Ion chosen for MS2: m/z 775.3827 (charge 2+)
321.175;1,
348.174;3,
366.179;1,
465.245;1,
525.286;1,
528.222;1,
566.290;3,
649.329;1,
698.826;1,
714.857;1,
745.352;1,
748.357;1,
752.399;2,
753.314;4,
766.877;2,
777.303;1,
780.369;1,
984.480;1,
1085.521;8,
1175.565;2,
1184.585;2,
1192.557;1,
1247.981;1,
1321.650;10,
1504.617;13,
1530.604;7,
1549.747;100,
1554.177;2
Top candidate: DIHVTTMTQYNVK 90%
Modified residues: none
Bonds covered: 5 of 12
Marked peaks: 752.399 y6 | 984.480 y8 | 1085.521 y9 | 1184.585 y10 | 1321.650 y11 | 366.179 b3 | 465.245 b4 | 566.290 b5 | 649.329 b6-H2O | 780.369 b7-H2O | 766.877 p-NH3 2+

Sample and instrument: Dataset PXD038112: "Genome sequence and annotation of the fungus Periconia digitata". This sample is of Periconia digitata origin. Sample conditions: strain: Y3 (CNCM I-4278); material: mycelium. Proteins were subjected to digestion with trypsin. The instrument in this experiment was timsTOF Pro.